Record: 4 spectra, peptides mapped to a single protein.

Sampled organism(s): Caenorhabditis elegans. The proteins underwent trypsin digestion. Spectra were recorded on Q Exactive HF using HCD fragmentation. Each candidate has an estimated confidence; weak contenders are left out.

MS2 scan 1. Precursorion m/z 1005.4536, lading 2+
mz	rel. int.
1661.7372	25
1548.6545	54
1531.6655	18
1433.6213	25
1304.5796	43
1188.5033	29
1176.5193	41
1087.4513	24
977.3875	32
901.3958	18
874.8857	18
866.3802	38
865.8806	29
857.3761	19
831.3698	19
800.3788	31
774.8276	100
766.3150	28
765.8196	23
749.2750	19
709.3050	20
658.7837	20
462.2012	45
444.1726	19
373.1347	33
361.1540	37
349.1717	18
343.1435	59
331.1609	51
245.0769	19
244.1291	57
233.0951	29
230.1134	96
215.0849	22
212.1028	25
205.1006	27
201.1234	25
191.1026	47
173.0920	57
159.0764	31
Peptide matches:
1. MTQTGDDLDKAQEDLSAAT: 99%
Peak labels: 159.0764 -> TG internal, 173.0920 -> y2-H2O, 191.1026 -> y2, 201.1234 -> LS internal, 205.1006 -> a2, 212.1028 -> TQ-H2O internal, 215.0849 -> b2-H2O, 230.1134 -> TQ internal, 233.0951 -> b2, 244.1291 -> y3-H2O, 245.0769 -> ED internal, 331.1609 -> y4-H2O, 343.1435 -> b3-H2O, 349.1717 -> y4, 361.1540 -> b3, 373.1347 -> QED internal, 444.1726 -> AQED internal, 462.2012 -> b4, 749.2750 -> b7, 765.8196 -> b14-H2O++, 766.3150 -> b14-NH3++, 774.8276 -> b14++, 831.3698 -> b15++, 865.8806 -> b16-H2O++, 866.3802 -> b16-NH3++, 874.8857 -> b16++, 901.3958 -> b17-H2O++, 977.3875 -> b9, 1176.5193 -> b11, 1304.5796 -> b12, 1433.6213 -> b13, 1531.6655 -> y15-NH3, 1548.6545 -> b14, 1661.7372 -> b15

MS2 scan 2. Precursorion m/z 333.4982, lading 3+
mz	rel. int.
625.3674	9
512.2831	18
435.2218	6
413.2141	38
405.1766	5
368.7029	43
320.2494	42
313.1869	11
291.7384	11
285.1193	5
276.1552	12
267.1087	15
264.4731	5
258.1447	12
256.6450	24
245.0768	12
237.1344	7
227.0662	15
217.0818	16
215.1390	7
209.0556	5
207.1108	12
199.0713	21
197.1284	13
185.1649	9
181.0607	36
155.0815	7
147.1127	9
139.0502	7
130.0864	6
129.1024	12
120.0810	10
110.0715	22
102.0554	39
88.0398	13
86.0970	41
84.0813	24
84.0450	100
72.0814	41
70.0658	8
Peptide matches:
1. EDELVHEK: 99%
Peak labels: 72.0814 -> Imm-V, 84.0450 -> Imm-E-H2O, 84.0813 -> Imm-K-NH3, 86.0970 -> Imm-L/I, 88.0398 -> Imm-D, 102.0554 -> a1, 110.0715 -> Imm-H, 129.1024 -> y1-H2O, 130.0864 -> y1-NH3, 147.1127 -> y1, 207.1108 -> y3++, 217.0818 -> a2, 227.0662 -> b2-H2O, 237.1344 -> VH internal, 245.0768 -> b2, 256.6450 -> y4++, 258.1447 -> y2-H2O, 267.1087 -> HE internal, 276.1552 -> y2, 313.1869 -> y5++, 368.7029 -> y6-H2O++, 413.2141 -> y3, 435.2218 -> y7++, 512.2831 -> y4, 625.3674 -> y5

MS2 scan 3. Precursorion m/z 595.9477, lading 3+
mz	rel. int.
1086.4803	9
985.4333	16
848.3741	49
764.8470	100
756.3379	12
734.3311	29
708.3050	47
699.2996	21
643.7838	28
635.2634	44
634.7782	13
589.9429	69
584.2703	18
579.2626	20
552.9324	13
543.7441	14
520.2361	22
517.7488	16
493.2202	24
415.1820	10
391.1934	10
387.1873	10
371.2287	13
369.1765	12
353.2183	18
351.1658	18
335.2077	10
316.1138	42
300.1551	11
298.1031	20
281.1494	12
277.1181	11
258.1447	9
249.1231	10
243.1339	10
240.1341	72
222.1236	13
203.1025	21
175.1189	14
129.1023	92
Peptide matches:
1. EKLEEATHNVDESER: 99%
Peak labels: 175.1189 -> y1, 240.1341 -> b2-H2O, 243.1339 -> LE internal, 258.1447 -> b2, 353.2183 -> b3-H2O, 371.2287 -> b3, 391.1934 -> y3, 493.2202 -> y8++, 517.7488 -> b9-H2O++, 520.2361 -> y4, 543.7441 -> y9++, 552.9324 -> y14+++, 579.2626 -> y10++, 589.9429 -> parent-H2O+++, 634.7782 -> y11-H2O++, 635.2634 -> y5, 643.7838 -> y11++, 699.2996 -> y12-H2O++, 708.3050 -> y12++, 734.3311 -> y6, 756.3379 -> y13-NH3++, 764.8470 -> y13++, 848.3741 -> y7, 985.4333 -> y8, 1086.4803 -> y9

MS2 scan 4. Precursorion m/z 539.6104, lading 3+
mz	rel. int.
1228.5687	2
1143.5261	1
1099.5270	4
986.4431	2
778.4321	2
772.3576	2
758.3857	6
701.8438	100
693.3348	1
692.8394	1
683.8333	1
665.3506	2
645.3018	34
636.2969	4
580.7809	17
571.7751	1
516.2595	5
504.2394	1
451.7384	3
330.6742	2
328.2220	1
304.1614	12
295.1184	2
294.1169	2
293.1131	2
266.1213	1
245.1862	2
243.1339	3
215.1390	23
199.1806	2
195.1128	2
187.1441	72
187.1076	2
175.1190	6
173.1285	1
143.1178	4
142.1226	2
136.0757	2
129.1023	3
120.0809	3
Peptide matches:
1. TLLEEELERAEER: 99%
Peak labels: 175.1190 -> y1, 187.1441 -> a2, 215.1390 -> b2, 243.1339 -> LE internal, 304.1614 -> y2, 328.2220 -> b3, 330.6742 -> y5++, 451.7384 -> y7++, 504.2394 -> y4, 516.2595 -> y8++, 571.7751 -> y9-H2O++, 580.7809 -> y9++, 636.2969 -> y10-H2O++, 645.3018 -> y10++, 692.8394 -> y11-H2O++, 693.3348 -> y11-NH3++, 701.8438 -> y11++, 758.3857 -> y12++, 772.3576 -> y6-NH3, 1143.5261 -> y9-NH3

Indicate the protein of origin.
Tropomyosin isoforms a/b/d/f (lev-11, Q22866).

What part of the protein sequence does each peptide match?
MTQTGDDLDKAQEDLSAAT (50-68), TLLEEELERAEER (93-105), EKLEEATHNVDESER (111-125), EDELVHEK (257-264).

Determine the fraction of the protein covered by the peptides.
55 of the 284 residues, or 19%.